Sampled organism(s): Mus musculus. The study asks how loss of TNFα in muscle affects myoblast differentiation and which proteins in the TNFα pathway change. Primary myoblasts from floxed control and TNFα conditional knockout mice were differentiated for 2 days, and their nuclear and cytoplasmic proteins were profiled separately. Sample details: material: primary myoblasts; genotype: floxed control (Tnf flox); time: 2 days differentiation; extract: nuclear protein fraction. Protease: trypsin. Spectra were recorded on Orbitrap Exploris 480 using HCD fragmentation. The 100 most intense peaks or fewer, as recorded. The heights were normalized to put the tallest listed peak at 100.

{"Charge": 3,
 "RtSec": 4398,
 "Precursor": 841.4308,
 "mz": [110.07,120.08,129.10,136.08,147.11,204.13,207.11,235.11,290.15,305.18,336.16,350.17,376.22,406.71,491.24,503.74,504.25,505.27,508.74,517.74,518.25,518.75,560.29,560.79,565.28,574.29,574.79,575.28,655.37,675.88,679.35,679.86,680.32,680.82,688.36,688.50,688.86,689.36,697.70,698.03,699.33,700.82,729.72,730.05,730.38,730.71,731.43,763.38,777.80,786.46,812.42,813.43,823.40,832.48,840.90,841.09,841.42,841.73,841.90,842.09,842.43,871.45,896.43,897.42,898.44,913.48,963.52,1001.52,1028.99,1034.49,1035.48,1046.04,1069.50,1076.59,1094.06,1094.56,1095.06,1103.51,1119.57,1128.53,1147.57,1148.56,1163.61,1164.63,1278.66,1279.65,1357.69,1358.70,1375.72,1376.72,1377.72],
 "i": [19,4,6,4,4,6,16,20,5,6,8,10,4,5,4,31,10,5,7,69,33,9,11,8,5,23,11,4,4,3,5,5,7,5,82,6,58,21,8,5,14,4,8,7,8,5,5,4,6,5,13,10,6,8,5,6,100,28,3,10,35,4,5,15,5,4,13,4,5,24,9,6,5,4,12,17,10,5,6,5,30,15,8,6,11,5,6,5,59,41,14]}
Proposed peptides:
#1 SFTPHQQAHIPN(+0.98)SIMTILEATGK 0.95
PTMs: deamidation on N12 | Molecular formula: C111H176N30O35S | Monoisotopic mass: 2521.2635 Da | Intensity explained: 64% | Bonds covered: 17 of 22
Assigned peaks: 688.36 -> y13++, 517.74 -> b9++, 1375.72 -> y13, 688.86 -> y13++ isotope, 1376.72 -> y13 isotope, 518.25 -> b9++ isotope, 1147.57 -> b10, 1034.49 -> b9, 574.29 -> b10++, 689.36 -> y13++ 2nd isotope, 235.11 -> b2, 110.07 -> imm H, 1094.56 -> y20++ isotope, 207.11 -> a2, 1148.56 -> b10 isotope, 897.42 -> b8, 1377.72 -> y13 2nd isotope, 699.33 -> internal-PHQQAH, 812.42 -> y22+++, 963.52 -> y9, 1094.06 -> y20++, 574.79 -> b10++ isotope, 1278.66 -> y12, 1095.06 -> y20++ 2nd isotope, 518.75 -> b9++ 2nd isotope, 832.48 -> y8, 336.16 -> b3, 680.32 -> b12++, 508.74 -> b9-H2O++, 204.13 -> y2, 1119.57 -> a10, 1357.69 -> y13-H2O, 305.18 -> y3, 129.10 -> y1-H2O, 679.86 -> y13-NH3++, 565.28 -> b10-H2O++, 1358.70 -> y13-H2O isotope, 896.43 -> b16++, 680.82 -> b12++ isotope, 1279.65 -> y12 isotope, 505.27 -> y5, 731.43 -> y7, 679.35 -> y13-H2O++, 1076.59 -> y10, 120.08 -> imm F, 491.24 -> internal-PHQQ, 376.22 -> y4, 147.11 -> y1